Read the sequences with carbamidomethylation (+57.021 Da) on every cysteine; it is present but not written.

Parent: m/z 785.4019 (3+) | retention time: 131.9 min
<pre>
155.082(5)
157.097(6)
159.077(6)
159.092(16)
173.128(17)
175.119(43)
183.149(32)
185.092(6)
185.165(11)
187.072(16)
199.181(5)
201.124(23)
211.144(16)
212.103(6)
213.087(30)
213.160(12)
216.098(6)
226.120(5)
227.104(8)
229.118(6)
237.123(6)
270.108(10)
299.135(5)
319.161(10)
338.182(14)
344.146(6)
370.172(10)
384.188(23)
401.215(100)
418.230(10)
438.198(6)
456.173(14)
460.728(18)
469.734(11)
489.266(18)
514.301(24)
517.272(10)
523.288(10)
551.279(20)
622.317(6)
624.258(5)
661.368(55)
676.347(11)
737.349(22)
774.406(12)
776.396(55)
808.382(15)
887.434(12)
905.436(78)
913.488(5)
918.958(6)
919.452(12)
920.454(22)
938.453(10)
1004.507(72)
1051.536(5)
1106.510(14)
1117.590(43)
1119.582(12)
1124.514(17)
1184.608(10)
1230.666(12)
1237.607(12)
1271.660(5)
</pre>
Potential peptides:
#1 ADPDGPALASQTLLVEDFLPER | 99%
Theoretical neutral mass: 2353.1802 Da
Intensity explained: 74%
Bonds covered: 14 of 21
From protein: PAN domain protein (SPO0133, Q5LWT4)
Species: Ruegeria pomeroyi
Observed mass: 2353.184 Da
Order taken from the database: A1-D2, P3-G5, P6-A7, S10-T12, P20-E21
Annotation: {"int(GP)": 155.082, "a2": 159.077, "y1": 175.119, "int(LP-28)": 183.149, "int(DP-28)": 185.092, "int(LV-28)": 185.165, "b2": 187.072, "int(VE-28)": 201.124, "int(LP)": 211.144, "int(DP)": 213.087, "int(LV)": 213.160, "int(SQ)": 216.098, "int(GPA)": 226.120, "int(PE)": 227.104, "int(VE)": 229.118, "int(PDG)": 270.108, "int(VED)": 344.146, "y3-17": 384.188, "y3": 401.215, "int(PDGPA)": 438.198, "b5": 456.173, "y4": 514.301, "int(PDGPAL)": 551.279, "b7": 624.258, "y5": 661.368, "b8": 737.349, "y6": 776.396, "b9": 808.382, "y7-18": 887.434, "y7": 905.436, "y8": 1004.507, "b12-18": 1106.510, "y9": 1117.590, "b12": 1124.514, "y10": 1230.666, "b13": 1237.607}

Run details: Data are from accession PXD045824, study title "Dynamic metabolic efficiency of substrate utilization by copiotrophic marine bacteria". Species in the dataset: Alteromonas macleodii and Ruegeria pomeroyi DSS-3. Conditions of this sample: strain: DSS-3; material: cells; medium: acetate. The protease here was trypsin. Instrument used: Orbitrap Fusion.